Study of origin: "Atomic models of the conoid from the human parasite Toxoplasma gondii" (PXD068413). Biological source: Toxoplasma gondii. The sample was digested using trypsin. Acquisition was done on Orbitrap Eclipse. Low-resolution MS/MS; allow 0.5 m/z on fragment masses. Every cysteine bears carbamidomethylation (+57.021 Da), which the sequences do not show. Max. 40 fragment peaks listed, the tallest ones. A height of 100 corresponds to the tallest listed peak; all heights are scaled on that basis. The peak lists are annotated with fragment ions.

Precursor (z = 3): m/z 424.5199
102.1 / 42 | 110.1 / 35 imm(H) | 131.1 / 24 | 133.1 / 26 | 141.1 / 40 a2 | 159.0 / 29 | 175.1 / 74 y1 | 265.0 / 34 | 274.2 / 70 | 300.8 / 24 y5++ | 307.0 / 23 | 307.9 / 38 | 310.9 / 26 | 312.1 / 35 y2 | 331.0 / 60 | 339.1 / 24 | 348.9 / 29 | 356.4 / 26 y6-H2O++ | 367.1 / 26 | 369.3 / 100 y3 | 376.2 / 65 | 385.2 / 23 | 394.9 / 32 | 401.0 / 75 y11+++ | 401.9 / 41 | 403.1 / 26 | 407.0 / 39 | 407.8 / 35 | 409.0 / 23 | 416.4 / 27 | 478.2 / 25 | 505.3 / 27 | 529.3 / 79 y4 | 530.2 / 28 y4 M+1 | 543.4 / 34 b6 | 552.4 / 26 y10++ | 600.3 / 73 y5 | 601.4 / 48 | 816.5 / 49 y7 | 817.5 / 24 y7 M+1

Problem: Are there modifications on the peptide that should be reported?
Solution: No, none.

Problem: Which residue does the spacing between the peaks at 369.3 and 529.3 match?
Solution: The interval measures 160.0 and matches cysteine (C) with carbamidomethylation, residue mass 160.0.

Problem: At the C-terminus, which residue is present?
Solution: R, that is, arginine.

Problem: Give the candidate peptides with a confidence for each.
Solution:
#1 APGTESEACGHR (prob. 99%)